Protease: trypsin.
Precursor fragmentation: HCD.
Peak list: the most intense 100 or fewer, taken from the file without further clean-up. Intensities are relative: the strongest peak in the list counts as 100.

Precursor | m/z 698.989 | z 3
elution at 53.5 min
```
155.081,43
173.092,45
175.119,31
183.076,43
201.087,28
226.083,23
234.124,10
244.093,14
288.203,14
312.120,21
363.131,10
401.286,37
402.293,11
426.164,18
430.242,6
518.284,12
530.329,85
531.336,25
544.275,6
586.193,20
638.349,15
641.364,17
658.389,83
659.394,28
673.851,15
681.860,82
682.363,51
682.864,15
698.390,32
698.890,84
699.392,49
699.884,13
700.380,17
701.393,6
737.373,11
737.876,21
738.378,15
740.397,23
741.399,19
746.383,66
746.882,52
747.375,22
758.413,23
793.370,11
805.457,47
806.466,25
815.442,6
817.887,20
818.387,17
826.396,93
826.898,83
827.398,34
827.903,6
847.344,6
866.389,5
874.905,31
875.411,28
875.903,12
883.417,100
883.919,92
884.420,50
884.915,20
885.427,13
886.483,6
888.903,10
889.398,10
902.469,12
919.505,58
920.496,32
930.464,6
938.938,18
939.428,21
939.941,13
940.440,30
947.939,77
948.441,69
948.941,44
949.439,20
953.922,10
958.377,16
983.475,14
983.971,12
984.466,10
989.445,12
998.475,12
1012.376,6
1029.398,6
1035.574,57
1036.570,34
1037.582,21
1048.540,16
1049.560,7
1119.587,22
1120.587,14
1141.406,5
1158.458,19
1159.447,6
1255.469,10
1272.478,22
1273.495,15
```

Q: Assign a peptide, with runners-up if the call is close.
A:
1) EAENC[+57.0215]ESRAENFQELLR | 0.99

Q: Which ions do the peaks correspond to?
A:
173.092	a2
175.119	y1
183.076	b2-H2O
201.087	b2
226.083	int. EN-H2O
244.093	int. EN
288.203	y2
312.120	b3-H2O
401.286	y3
402.293	y3 isotope
426.164	b4-H2O
530.329	y4
531.336	y4 isotope
586.193	b5-H2O
638.349	y10++
641.364	y5-NH3
658.389	y5
659.394	y5 isotope
681.860	y11++
682.363	y11++ isotope
682.864	y11++ 2nd isotope
737.373	y12-H2O++
737.876	y12-NH3++
738.378	y12-NH3++ isotope
746.383	y12++
746.882	y12++ isotope
805.457	y6
806.466	y6 isotope
817.887	y13-NH3++
818.387	y13-NH3++ isotope
826.396	y13++
826.898	y13++ isotope
827.398	y13++ 2nd isotope
827.903	y13++ 3rd isotope
874.905	y14-NH3++
875.411	y14-NH3++ isotope
883.417	y14++
883.919	y14++ isotope
884.420	y14++ 2nd isotope
884.915	y14++ 3rd isotope
902.469	y7-NH3
919.505	y7
938.938	y15-H2O++
947.939	y15++
948.441	y15++ isotope
948.941	y15++ 2nd isotope
949.439	y15++ 3rd isotope
958.377	b8-H2O
1029.398	b9-H2O
1048.540	y8
1119.587	y9
1120.587	y9 isotope
1158.458	b10-H2O

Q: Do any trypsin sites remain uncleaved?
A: 1 skipped, after R8.